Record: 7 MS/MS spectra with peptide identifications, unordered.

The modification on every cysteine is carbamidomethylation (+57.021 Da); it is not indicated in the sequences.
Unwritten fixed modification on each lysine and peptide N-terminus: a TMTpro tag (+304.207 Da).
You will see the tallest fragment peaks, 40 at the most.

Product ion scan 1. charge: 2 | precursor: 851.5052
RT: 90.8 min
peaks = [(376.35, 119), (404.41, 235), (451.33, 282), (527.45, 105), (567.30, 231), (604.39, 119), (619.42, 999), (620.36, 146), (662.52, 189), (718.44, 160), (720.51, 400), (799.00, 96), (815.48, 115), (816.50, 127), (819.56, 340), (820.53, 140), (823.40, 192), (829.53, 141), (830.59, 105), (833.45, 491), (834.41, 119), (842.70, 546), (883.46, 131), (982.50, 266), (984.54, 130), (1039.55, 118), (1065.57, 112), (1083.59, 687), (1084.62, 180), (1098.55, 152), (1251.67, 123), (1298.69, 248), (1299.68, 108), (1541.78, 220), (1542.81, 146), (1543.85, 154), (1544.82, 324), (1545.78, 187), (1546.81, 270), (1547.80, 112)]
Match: VSLNTYTPAK
Certainty: 99%
Modified residues: only the fixed ones | Protein match: Inositol hexakisphosphate and diphosphoinositol-pentakisphosphate kinase 2 (PPIP5K2, O43314) | Residues: 1179-1188 | Precursor neutral mass: 1700.996 Da | Residues the ladder does not order: S2-L3, P8-A9
Explained peaks:
a1	376.35
b1	404.41
y1	451.33
b3	604.39
y3	619.42
y3 iso1	620.36
b4	718.44
y4	720.51
b5	819.56
b5 iso1	820.53
parent-H2O(2+)	842.70
y5	883.46
b6	982.50
y6	984.54
b7-H2O	1065.57
b7	1083.59
b7 iso1	1084.62
y7	1098.55
b9	1251.67
y9	1298.69
y9 iso1	1299.68

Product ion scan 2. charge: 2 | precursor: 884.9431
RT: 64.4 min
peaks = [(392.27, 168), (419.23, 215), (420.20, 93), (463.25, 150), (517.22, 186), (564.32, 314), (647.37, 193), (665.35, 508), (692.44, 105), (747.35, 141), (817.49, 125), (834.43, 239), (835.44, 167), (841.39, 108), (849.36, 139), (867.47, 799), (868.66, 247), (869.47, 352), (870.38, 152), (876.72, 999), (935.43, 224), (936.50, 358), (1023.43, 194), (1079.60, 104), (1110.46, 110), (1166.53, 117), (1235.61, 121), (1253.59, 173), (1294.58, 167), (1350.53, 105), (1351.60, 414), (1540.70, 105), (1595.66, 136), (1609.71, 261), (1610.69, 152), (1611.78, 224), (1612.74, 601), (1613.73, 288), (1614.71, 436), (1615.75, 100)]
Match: NGPSSSPFSSPASSR
Certainty: 90%
Modified residues: only the fixed ones | Precursor neutral mass: 1767.872 Da | Residues the ladder does not order: P3-S5, P7-S10, P11-R15
Explained peaks:
b1	419.23
y5	517.22
y13(2+)	647.37
b5	747.35
b6-NH3	817.49
b6	834.43
parent-NH3(2+)	876.72
y9	935.43
b10-NH3	1235.61
y14	1350.53

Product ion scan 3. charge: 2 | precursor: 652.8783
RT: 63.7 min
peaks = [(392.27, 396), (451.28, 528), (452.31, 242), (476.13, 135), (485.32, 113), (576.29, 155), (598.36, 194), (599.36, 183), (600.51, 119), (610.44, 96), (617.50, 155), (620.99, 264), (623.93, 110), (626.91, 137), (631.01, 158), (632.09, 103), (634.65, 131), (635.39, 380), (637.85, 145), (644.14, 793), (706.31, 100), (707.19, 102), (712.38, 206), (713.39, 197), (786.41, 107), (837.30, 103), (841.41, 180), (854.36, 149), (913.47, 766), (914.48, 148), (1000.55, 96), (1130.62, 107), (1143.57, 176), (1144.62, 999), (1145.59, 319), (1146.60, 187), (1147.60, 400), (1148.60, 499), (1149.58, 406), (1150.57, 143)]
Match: SPSPLGTSVR
Certainty: 98%
Modified residues: only the fixed ones | Protein match: Pleckstrin homology-like domain family B member 2 (PHLDB2, Q86SQ0) | Residues: 71-80 | Precursor neutral mass: 1303.742 Da | Residues the ladder does not order: P2-S3, P4-L5, G6-V9
Explained peaks:
b1	392.27
b3	576.29
parent-H2O(2+)	644.14
y7-NH3	712.38
b5	786.41
y9	913.47
y9 iso1	914.48
b9	1130.62

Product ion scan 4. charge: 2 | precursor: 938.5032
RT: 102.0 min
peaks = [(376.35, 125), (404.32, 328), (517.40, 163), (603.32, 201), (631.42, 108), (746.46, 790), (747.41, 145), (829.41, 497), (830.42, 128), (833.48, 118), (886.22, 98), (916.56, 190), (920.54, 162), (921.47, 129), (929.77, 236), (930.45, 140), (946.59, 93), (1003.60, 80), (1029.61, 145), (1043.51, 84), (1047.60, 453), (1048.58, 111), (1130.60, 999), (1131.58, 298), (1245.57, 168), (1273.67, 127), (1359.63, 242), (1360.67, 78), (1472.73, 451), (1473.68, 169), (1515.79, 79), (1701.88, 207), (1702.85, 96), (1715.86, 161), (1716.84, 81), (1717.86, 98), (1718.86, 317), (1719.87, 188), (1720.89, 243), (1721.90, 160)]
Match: VLNDSLTPEIEADR
Certainty: 99%
Modified residues: only the fixed ones | Protein match: Dachshund homolog 1 (DACH1, Q9UI36) | Residues: 721-734 | Precursor neutral mass: 1874.992 Da | Residues the ladder does not order: P8-E9, I10-E11, A12-D13
Explained peaks:
a1	376.35
b1	404.32
b2	517.40
y5	603.32
b3	631.42
b4	746.46
b4 iso1	747.41
y7	829.41
y7 iso1	830.42
b5	833.48
parent-H2O(2+)	929.77
y8	930.45
b6	946.59
b7-H2O	1029.61
y9	1043.51
b7	1047.60
b7 iso1	1048.58
y10	1130.60
y10 iso1	1131.58
y11	1245.57
b9	1273.67
y12	1359.63
y12 iso1	1360.67
y13	1472.73
y13 iso1	1473.68
b11	1515.79
b13	1701.88
b13 iso1	1702.85

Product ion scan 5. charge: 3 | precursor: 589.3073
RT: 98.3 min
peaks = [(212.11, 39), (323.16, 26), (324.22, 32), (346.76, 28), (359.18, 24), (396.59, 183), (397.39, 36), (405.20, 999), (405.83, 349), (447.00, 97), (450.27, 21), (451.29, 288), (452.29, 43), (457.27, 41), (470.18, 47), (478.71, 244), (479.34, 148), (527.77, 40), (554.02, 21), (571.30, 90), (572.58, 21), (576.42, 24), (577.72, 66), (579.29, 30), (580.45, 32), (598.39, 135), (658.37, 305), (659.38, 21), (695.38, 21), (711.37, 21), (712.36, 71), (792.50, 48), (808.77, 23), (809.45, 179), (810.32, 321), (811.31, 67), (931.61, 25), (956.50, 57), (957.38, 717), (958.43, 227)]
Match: CDTEFPNFK
Certainty: 99%
Modified residues: only the fixed ones | Protein match: Replication protein A 70 kDa DNA-binding subunit (RPA1, P27694) | Residues: 503-511 | Precursor neutral mass: 1764.900 Da | Residues the ladder does not order: C1-E4
Explained peaks:
y4(2+)	405.20
b4(2+)	405.83
y1	451.29
y1 iso1	452.29
y5(2+)	478.71
b6(2+)	527.77
y2	598.39
b8(2+)	658.37
y3-NH3	695.38
y3	712.36
y4	809.45
b4	810.32
b4 iso1	811.31
y5	956.50
b5	957.38
b5 iso1	958.43

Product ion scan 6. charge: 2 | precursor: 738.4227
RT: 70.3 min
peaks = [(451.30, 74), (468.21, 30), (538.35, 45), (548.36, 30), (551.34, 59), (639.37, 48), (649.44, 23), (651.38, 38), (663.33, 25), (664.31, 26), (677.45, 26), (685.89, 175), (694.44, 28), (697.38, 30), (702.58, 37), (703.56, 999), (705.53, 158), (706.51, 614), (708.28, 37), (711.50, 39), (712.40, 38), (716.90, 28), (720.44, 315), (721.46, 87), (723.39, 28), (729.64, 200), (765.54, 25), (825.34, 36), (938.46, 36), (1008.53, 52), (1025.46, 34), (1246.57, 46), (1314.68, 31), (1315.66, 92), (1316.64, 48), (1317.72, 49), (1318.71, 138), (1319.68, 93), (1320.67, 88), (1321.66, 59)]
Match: YNENLSK
Certainty: 90%
Modified residues: only the fixed ones | Protein match: Citron Rho-interacting kinase (CIT, O14578) | Residues: 1715-1721 | Precursor neutral mass: 1474.831 Da | Residues the ladder does not order: N2-E3
Explained peaks:
y1	451.30
b1	468.21
y2	538.35
y3	651.38
b3-NH3	694.44
parent-H2O(2+)	729.64
y4	765.54
b4	825.34
b5	938.46
b6	1025.46

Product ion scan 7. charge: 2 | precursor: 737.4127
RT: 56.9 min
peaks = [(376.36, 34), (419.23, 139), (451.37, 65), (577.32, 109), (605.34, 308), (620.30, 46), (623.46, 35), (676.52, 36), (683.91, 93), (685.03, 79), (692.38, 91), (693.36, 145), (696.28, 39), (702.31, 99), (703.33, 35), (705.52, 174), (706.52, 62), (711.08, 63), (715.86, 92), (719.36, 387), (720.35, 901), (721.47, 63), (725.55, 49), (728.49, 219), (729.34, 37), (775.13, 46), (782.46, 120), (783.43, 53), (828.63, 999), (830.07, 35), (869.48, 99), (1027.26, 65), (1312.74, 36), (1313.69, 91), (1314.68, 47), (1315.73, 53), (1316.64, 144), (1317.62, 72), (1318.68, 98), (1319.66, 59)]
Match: ANYESPGK
Certainty: 90%
Modified residues: only the fixed ones | Protein match: Mis18-binding protein 1 (MIS18BP1, Q6P0N0) | Residues: 106-113 | Precursor neutral mass: 1472.811 Da | Residues the ladder does not order: N2-E4, P6-G7
Explained peaks:
b1	376.36
y1	451.37
y3	605.34
y4	692.38
parent-H2O(2+)	728.49
b4	782.46
b4 iso1	783.43
b5	869.48

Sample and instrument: Species of origin: Homo sapiens. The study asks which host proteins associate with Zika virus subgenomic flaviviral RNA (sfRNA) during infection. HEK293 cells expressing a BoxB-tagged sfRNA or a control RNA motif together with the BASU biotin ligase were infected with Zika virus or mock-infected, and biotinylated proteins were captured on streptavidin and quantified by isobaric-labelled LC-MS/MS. Recorded for this sample: strain: HEK293; material: streptavidin pulldown of cell lysate; extract: biotinylated proteins (BASU proximity labelling, streptavidin enrichment); mixed conditions: ZIKV sfRNA-BoxB or control RNA motif, Zika virus or mock infection. Enzymatic digestion was performed using trypsin. The instrument was Q Exactive HF, and the fragmentation method was CID. Fragment masses are of low resolution, good to about 0.5 m/z.